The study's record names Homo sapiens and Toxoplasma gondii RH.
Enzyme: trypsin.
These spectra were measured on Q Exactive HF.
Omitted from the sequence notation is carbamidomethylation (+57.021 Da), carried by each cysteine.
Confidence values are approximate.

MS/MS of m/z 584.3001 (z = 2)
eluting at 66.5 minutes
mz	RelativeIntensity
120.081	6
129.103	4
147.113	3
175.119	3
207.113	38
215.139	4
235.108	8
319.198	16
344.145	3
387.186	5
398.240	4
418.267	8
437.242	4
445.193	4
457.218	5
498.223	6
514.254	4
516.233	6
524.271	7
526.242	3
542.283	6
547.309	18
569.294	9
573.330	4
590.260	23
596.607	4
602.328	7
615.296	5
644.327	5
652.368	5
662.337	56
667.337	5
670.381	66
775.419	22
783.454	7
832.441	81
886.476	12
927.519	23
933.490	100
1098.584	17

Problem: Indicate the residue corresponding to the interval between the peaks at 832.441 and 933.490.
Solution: Gap 101.049: threonine (T), residue mass 101.048.

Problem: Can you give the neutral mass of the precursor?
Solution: The expression (m/z − 1.00728) × 2 evaluates to 1166.586 Da.

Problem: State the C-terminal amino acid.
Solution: Lysine, K.

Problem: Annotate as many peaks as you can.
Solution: y1 = 147.113, y3 = 319.198, y4 = 418.267, y5 = 547.309, y6 = 662.337, y7 = 775.419, y8 = 832.441, y9 = 933.490, b2 = 235.108, y1-H2O = 129.103, y6-H2O = 644.327, a2 = 207.113, int DEV = 344.145, int TGID = 387.186, int DEVT = 445.193, Imm-F = 120.081

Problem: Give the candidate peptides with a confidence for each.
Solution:
- SFTGIDEVTAK (99%)